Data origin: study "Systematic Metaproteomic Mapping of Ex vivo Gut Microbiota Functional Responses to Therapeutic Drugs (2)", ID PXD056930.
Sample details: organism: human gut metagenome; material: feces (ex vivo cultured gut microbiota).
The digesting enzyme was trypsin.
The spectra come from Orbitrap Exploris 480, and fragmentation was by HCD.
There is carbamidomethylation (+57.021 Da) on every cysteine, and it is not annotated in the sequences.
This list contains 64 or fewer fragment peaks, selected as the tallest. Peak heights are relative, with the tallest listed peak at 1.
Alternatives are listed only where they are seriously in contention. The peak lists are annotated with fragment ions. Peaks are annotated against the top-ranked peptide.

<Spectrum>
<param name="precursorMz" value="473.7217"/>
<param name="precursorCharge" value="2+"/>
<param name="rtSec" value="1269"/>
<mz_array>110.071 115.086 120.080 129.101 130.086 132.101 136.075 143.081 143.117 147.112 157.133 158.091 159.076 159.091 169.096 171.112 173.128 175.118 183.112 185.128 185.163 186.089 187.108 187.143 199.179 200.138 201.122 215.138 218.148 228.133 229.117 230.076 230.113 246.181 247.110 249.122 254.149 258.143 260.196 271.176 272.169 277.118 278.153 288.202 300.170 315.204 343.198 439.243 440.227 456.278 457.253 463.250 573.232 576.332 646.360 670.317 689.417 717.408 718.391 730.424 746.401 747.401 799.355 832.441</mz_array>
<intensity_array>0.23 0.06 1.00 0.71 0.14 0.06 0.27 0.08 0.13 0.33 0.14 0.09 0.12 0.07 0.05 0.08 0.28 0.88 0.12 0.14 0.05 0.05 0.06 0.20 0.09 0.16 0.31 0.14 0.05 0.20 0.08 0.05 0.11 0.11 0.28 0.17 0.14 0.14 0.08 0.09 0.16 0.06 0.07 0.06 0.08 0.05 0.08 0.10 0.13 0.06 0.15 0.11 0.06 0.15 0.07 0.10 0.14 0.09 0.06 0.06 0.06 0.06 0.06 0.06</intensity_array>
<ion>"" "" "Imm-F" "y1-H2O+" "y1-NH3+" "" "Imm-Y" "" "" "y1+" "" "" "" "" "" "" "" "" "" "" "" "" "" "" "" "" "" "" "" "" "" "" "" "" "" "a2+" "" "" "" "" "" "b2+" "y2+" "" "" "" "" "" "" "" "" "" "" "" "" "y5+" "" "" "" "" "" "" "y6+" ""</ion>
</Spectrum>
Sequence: FETYQMK
ID confidence: 55%